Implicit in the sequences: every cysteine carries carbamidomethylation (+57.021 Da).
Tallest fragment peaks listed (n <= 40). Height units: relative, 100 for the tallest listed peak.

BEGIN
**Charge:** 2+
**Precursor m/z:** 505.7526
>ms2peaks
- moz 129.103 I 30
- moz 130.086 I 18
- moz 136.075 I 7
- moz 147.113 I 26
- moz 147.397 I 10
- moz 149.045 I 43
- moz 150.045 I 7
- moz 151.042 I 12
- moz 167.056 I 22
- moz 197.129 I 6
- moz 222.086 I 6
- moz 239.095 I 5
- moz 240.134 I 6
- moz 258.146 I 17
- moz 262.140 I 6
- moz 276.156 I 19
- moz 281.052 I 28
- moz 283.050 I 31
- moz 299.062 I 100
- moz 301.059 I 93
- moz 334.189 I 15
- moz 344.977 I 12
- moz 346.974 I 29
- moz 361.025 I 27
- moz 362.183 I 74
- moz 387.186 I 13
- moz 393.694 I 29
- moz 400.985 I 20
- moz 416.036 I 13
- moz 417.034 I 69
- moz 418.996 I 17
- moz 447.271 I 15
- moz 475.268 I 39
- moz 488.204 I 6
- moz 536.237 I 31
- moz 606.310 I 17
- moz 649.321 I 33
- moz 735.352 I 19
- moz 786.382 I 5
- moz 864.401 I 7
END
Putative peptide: (-17.03)-QLHLMEEK
Probability: 99%
Could also be: nothing close
Precursor error: +0.4 ppm
Matched intensity: 42%
Bonds covered: 6 of 7
Residues whose order the peaks leave open: Q1-L2
What each peak is:
y1+ 147.11
y2+ 276.16
y4+ 536.24
y5+ 649.32
y6+ 786.38
y6++ 393.69
b3+ 362.18
b4+ 475.27
b5+ 606.31
b6+ 735.35
b7+ 864.40
y1-H2O+ 129.10
y1-NH3+ 130.09
y2-H2O+ 258.15
y3-H2O+ 387.19
a2+ 197.13
a3+ 334.19
a4+ 447.27

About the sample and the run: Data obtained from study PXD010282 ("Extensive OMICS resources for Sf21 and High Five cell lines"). The study's record names Spodoptera frugiperda and Trichoplusia ni. Proteogenomic resource study building genome assemblies and gene predictions for the insect cell lines Sf21 (Spodoptera frugiperda) and High Five (Trichoplusia ni). Deep proteomes of each cell line were acquired to validate predicted genes; there is no experimental treatment. Recorded for this sample: strain: High Five; material: cells; extract: tryptic peptides, high pH reversed-phase prefractionated; method: MaxQuant Andromeda peak list, HCD FTMS. The peptides come from proteins digested with trypsin. These are deconvoluted peaks, so an ion of higher charge, the precursor included, can appear at its 1+ m/z.